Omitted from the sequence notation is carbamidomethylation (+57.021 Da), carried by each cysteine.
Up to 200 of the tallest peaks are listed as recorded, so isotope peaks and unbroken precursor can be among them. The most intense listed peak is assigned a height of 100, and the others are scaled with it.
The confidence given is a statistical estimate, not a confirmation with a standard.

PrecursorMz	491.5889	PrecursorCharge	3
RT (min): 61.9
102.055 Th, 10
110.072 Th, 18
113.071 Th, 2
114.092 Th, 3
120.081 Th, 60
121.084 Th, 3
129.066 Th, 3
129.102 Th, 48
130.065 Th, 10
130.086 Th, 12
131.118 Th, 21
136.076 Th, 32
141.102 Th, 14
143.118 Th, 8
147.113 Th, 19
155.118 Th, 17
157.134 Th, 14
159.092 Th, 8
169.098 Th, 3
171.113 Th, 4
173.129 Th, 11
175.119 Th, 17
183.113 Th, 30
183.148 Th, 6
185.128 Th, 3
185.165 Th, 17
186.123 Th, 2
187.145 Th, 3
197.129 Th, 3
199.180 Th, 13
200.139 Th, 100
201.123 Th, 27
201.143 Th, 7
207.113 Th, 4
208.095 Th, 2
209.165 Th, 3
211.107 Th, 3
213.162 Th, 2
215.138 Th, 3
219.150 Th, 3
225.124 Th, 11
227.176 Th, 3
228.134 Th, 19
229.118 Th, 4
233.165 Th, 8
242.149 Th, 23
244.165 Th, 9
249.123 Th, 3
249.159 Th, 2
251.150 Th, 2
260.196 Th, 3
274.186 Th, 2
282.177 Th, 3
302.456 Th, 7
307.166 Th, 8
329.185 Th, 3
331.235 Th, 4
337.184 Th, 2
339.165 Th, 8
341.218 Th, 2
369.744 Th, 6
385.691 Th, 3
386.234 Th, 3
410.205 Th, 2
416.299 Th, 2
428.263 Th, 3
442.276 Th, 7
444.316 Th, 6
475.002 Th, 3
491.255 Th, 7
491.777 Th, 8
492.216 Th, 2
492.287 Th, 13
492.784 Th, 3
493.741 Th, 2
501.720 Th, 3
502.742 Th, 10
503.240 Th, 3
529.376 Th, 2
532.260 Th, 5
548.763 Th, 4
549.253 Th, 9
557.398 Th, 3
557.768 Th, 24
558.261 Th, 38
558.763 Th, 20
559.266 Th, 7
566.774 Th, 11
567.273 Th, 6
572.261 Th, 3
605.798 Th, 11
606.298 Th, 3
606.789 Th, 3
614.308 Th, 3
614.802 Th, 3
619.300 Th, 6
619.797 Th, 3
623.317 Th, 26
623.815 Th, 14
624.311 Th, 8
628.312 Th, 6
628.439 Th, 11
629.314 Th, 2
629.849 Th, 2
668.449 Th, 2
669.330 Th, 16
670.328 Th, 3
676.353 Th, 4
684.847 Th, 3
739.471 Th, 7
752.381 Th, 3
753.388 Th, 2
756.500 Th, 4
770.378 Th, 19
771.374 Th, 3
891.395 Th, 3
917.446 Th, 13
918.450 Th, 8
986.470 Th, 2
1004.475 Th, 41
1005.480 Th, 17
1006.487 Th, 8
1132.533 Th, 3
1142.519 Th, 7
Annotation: 669.330: y5 | 770.378: y6 | 385.691: y6++ | 917.446: y7 | 1004.475: y8 | 502.742: y8++ | 1132.533: y9 | 566.774: y9++ | 623.317: y10++ | 228.134: b2 | 341.218: b3 | 114.092: y1-H2O | 986.470: y8-H2O | 493.741: y8-H2O++ | 557.768: y9-H2O++ | 558.261: y9-NH3++ | 614.308: y10-H2O++ | 614.802: y10-NH3++ | 211.107: b2-NH3 | 200.139: a2 | 199.180: IL-CO internal | 227.176: IL internal | 242.149: LQ internal | 249.123: FT internal | 102.055: imm E | 110.072: imm H | 120.081: imm F | 121.084: imm F isotope | 201.143: a2 isotope | 503.240: y8++ isotope | 558.763: y9-NH3++ isotope | 559.266: y9-NH3++ 2nd isotope | 567.273: y9++ isotope | 623.815: y10++ isotope | 624.311: y10++ 2nd isotope | 670.328: y5 isotope | 918.450: y7 isotope | 1005.480: y8 isotope | 1006.487: y8 2nd isotope
First choice: NILQSFTHRDEL, probability 0.99
Formula: C64H101N19O21 | Precursor mass error: +2.0 ppm | Matched intensity: 48% | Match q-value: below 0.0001 | Taxon: Nasonia vitripennis | Observed mass: 1471.745 Da

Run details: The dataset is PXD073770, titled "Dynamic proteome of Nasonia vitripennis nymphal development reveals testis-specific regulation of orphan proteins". The sample is from Nasonia vitripennis. The sample was digested using trypsin. MS instrument: Q Exactive HF.